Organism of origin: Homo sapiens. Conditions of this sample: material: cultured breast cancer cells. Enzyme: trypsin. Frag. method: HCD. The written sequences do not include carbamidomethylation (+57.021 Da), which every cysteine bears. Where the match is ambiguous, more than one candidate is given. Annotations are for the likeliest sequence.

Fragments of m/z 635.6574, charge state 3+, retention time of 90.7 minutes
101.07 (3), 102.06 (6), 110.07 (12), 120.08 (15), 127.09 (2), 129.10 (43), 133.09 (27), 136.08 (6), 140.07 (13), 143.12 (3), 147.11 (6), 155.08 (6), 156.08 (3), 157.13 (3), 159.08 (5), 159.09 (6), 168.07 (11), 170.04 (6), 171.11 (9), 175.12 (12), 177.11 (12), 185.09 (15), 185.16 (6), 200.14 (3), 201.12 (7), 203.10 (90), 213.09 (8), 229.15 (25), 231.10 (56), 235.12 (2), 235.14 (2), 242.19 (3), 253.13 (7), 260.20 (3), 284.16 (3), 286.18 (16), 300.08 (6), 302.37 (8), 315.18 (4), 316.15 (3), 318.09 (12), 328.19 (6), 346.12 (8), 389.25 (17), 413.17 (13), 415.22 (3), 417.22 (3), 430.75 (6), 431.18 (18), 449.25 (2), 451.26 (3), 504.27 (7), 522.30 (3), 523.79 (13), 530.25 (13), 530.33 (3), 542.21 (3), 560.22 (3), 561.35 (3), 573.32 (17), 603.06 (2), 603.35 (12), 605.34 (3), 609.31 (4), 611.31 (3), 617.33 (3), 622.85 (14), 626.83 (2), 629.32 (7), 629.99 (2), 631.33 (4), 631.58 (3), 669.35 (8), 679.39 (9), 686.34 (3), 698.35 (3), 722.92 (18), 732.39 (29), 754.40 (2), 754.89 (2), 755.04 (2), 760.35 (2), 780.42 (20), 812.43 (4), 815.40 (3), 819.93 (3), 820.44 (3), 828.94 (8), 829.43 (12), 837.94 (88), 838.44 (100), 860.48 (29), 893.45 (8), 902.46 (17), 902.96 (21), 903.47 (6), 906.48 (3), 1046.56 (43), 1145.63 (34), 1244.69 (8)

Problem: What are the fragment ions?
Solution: {"175.12": "y1", "389.25": "y3", "504.27": "y4", "603.35": "y5", "732.39": "y6", "860.48": "y7", "430.75": "y7 2+", "1046.56": "y8", "523.79": "y8 2+", "1145.63": "y9", "573.32": "y9 2+", "1244.69": "y10", "622.85": "y10 2+", "679.39": "y11 2+", "722.92": "y12 2+", "780.42": "y13 2+", "837.94": "y14 2+", "902.46": "y15 2+", "231.10": "b2", "346.12": "b3", "815.40": "b14 2+", "828.94": "y14-H2O 2+", "829.43": "y14-NH3 2+", "893.45": "y15-H2O 2+", "213.09": "b2-H2O", "203.10": "a2", "201.12": "int SL", "300.08": "int DDS-H2O", "315.18": "int WK", "316.15": "int DSL", "318.09": "int DDS", "328.19": "int VDL", "415.22": "int DSLV", "431.18": "int DDSL", "102.06": "imm E", "159.09": "imm W", "838.44": "y14 2+ iso1", "902.96": "y15 2+ iso1"}

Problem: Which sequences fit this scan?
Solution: TEDDSLVVWKEVDLTR
Posterior probability: 99%
Competing matches: none

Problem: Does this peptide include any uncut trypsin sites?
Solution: 1: after K10.